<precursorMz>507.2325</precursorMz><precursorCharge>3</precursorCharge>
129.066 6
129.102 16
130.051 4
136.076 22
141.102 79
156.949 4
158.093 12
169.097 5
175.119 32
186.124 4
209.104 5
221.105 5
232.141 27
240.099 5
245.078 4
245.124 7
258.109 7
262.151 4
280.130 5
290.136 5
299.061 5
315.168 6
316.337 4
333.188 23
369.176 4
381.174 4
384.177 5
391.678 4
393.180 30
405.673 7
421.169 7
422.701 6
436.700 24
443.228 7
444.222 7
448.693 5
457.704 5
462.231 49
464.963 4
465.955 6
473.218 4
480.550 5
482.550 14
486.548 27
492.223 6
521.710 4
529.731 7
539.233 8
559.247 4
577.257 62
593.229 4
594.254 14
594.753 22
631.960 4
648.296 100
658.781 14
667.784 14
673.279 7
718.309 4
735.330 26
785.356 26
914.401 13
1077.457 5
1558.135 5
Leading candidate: [+57.0215]-KEQYEHADEASR 65%; else K[+57.0215]EQYEHADEASR 20%
Protein: Filensin (BFSP1, Q12934); Protein positions: 12-23; Organism: Homo sapiens
Marked peaks for the first candidate:
648.296 → y6
577.257 → y5
462.231 → y4
175.119 → y1
393.180 → y7^2
785.356 → y7
735.330 → b5
436.700 → b6^2
333.188 → y3
594.753 → y10-NH3^2
136.076 → immonium Y
658.781 → y11-H2O^2
594.254 → b9^2
667.784 → y11^2
914.401 → y8
158.093 → y1-NH3
539.233 → y9^2
258.109 → internal EQ
444.222 → y4-H2O
245.124 → y2-NH3
529.731 → b8^2
443.228 → b3
421.169 → internal EQY
315.168 → b2
209.104 → internal HA
384.177 → y7-H2O^2
240.099 → internal EQ-H2O
280.130 → y5-H2O^2
448.693 → y8-H2O^2
457.704 → y8^2
1077.457 → y9
186.124 → b1
245.078 → internal DE
559.247 → y5-H2O
718.309 → b5-NH3
262.151 → y2

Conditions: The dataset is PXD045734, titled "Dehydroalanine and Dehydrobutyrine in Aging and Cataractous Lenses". This sample is of Homo sapiens origin. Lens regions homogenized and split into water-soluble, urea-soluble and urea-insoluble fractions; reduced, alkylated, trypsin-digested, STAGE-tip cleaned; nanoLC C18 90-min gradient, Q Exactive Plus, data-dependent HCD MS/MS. The sample: material: lens fiber cells; extract: urea-insoluble fraction; lens region: cortex. Protease: trypsin. The technique used to fragment the peptides was HCD.